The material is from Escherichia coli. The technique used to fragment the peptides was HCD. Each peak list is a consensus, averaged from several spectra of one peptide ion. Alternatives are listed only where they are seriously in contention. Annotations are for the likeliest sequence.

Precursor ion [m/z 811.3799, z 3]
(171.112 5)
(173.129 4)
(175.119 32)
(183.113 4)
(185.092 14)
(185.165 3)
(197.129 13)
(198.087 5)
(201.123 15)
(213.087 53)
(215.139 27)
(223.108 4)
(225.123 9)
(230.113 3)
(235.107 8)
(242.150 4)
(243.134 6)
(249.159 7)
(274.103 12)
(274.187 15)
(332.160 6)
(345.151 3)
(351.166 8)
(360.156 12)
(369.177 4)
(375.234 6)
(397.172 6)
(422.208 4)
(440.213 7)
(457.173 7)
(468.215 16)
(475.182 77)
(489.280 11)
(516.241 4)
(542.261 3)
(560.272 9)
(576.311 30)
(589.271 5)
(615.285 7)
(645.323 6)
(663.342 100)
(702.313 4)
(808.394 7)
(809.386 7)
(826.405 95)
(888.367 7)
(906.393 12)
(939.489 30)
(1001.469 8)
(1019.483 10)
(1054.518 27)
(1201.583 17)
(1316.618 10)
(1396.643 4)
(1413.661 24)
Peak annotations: 175.12: y1 +R, 274.19: y2 +V, 375.23: y3 +T, 489.28: y4 +N, 576.31: y5 +S, 663.34: y6 +S, 826.41: y7 +Y, 939.49: y8 +L, 1054.52: y9 +D, 1201.58: y10 +F, 1316.62: y11 +D, 1413.66: y12 +P, 243.13: b2 +EL, 808.39: y7-18, 809.39: y7-17, 1396.64: y12-17, 225.12: b2-18, 397.17: b4-18, 702.31: b7-18, 888.37: b9-18, 215.14: a2, 171.11: internal LG, 173.13: internal TV-28, 183.11: internal TV-18, 185.09: internal PD-28, 201.12: internal TV, 213.09: internal PD, 235.11: internal FS, 274.10: internal SAD, 360.16: internal PDF, 475.18: internal PDFD
Interpretation: ELGN[Deamidated]AFSADIPDFDLYSSNTVR (99%)
Elemental formula: C107H158N26O39; Explained intensity: 81%; Taxon: Escherichia coli